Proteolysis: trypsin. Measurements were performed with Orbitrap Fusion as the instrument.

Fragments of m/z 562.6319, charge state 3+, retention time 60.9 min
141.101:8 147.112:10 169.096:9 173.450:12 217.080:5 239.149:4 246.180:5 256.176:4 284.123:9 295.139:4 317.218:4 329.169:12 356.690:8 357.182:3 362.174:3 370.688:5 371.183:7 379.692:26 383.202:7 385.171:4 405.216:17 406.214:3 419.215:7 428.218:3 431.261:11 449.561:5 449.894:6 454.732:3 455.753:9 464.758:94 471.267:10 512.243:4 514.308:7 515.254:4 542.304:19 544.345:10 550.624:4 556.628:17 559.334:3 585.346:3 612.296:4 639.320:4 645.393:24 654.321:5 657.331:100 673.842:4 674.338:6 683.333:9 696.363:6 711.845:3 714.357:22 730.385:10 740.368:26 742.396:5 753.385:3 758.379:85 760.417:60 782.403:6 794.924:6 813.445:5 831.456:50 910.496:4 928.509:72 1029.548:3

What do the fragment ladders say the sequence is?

The precursor m/z of 562.6319 at charge 3+ translates to a neutral mass of 1684.874 Da.

Take water plus a proton (19.018) as the start and read the y series from the C-terminus:
y1 147.112: +128.094 = K
y2 246.180: +99.068 = V
y3 317.218: +71.038 = A
y4 431.261: +114.043 = N
y5 544.345: +113.084 = L/I
y6 645.393: +101.048 = T
y7 760.417: +115.024 = D
y8 831.456: +71.039 = A
y9 928.509: +97.053 = P
y10 1029.548: +101.039 = T
MH+ - last y ion: 656.33 = residues left unassigned

Reading the b ions from the N-terminus, with a proton (1.007) as the start:
b2 256.176: +255.169 = maybe R + V; order not shown
b4 471.267: +215.091 = maybe N + T, or Q + S; order not shown
b5 542.304: +71.037 = A
b6 657.331: +115.027 = D
b7 758.379: +101.048 = T

These steps get as far as [255.169 Da][215.091 Da]ADTPADTLNAVK, leaving the gaps open. L stands for leucine or isoleucine, which have the same mass.

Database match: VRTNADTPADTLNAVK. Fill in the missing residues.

255.169: VR, 255.170 by calculation
215.091: TN, 215.091 by calculation
Total: 1684.874 Da calculated, 1684.874 Da from the precursor.

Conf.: confident, 99%
Annotated peaks: {"141.101": "int PA-CO", "147.112": "y1", "169.096": "int PA", "217.080": "int DT", "239.149": "b2-NH3", "246.180": "y2", "256.176": "b2", "284.123": "int PAD", "317.218": "y3", "329.169": "b6^2+", "370.688": "b7-H2O^2+", "371.183": "b7-NH3^2+", "379.692": "b7^2+", "385.171": "int ADTP", "419.215": "b8-H2O^2+", "428.218": "b8^2+", "431.261": "y4", "454.732": "b9-H2O^2+", "455.753": "y9-H2O^2+", "464.758": "y9^2+", "471.267": "b4", "512.243": "b10-H2O^2+", "514.308": "a5", "542.304": "b5", "544.345": "y5", "556.628": "precursor-H2O^3+", "612.296": "int PADTLN", "639.320": "b6-H2O", "645.393": "y6", "657.331": "b6", "711.845": "b14-H2O^2+", "730.385": "a7", "740.368": "b7-H2O", "758.379": "b7", "760.417": "y7", "813.445": "y8-H2O", "831.456": "y8", "910.496": "y9-H2O", "928.509": "y9", "1029.548": "y10"}